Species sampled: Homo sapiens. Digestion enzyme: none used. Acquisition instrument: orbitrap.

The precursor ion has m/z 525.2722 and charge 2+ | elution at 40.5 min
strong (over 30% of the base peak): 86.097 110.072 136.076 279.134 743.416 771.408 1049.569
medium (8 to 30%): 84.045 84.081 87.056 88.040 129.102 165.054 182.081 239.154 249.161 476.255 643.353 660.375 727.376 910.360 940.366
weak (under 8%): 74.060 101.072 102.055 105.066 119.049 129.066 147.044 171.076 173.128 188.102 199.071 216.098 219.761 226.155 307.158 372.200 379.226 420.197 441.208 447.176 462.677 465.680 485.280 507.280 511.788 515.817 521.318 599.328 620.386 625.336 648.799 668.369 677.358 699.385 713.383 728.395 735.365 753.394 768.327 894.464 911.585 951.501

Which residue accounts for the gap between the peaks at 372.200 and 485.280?
The peaks are 113.080 apart, matching leucine or isoleucine (L/I) with residue mass 113.084.

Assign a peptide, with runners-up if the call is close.
SQRLGTQPY
Confidence: 99%
Not ruled out: none close

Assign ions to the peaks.
182.081,y1 +Y
279.134,y2 +P
216.098,b2 +SQ
372.200,b3 +R
485.280,b4 +L
643.353,b6 +GT
771.408,b7 +Q
199.071,b2-NH3
625.336,b6-H2O
753.394,b7-H2O
188.102,a2
743.416,a7
74.060,T immonium
84.045,Q-NH3 immonium
86.097,L/I immonium
101.072,Q immonium
136.076,Y immonium

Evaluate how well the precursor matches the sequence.
The calculated value is m/z 525.2724, and the resulting error is -0.3 ppm.

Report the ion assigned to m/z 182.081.
m/z 182.081 is due to y1, that is, the last residue (Y), charge 1+.